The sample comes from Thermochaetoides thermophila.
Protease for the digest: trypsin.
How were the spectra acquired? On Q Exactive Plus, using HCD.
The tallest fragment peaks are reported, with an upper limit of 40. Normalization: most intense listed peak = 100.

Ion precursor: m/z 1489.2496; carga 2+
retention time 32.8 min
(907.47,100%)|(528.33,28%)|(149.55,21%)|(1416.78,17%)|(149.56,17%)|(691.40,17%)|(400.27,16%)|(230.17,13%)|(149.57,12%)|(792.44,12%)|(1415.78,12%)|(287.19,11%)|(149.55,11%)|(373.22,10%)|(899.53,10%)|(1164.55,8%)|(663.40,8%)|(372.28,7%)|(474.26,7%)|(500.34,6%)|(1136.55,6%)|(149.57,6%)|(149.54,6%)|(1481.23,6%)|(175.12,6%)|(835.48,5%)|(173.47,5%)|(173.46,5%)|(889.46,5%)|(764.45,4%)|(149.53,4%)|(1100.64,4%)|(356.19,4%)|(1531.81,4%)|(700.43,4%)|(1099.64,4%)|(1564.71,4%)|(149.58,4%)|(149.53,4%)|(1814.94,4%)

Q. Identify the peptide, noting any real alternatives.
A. [TMT6plex]-GLQYTDPC[Carbamidomethyl]PWDSTQSLGAALLTPTR [0.99]

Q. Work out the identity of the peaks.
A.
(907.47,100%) b6|(528.33,28%) b3|(149.55,21%) ?|(1416.78,17%) y14 13C|(149.56,17%) ?|(691.40,17%) b4|(400.27,16%) b2|(230.17,13%) whole tag|(149.57,12%) ?|(792.44,12%) b5|(1415.78,12%) y14|(287.19,11%) b1|(149.55,11%) ?|(373.22,10%) y3|(899.53,10%) y9|(1164.55,8%) b8|(663.40,8%) a4|(372.28,7%) a2|(474.26,7%) y4|(500.34,6%) a3|(1136.55,6%) ?|(149.57,6%) ?|(149.54,6%) ?|(1481.23,6%) ?|(175.12,6%) y1|(835.48,5%) ?|(173.47,5%) ?|(173.46,5%) ?|(889.46,5%) b6-18|(764.45,4%) a5|(149.53,4%) ?|(1100.64,4%) y11 13C|(356.19,4%) y3-17|(1531.81,4%) ?|(700.43,4%) y6|(1099.64,4%) y11|(1564.71,4%) ?|(149.58,4%) ?|(149.53,4%) ?|(1814.94,4%) ?

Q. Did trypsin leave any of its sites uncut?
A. None.

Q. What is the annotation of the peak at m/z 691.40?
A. m/z 691.40 is assigned as b4, that is, the first 4 residues (GLQY), charge 1+.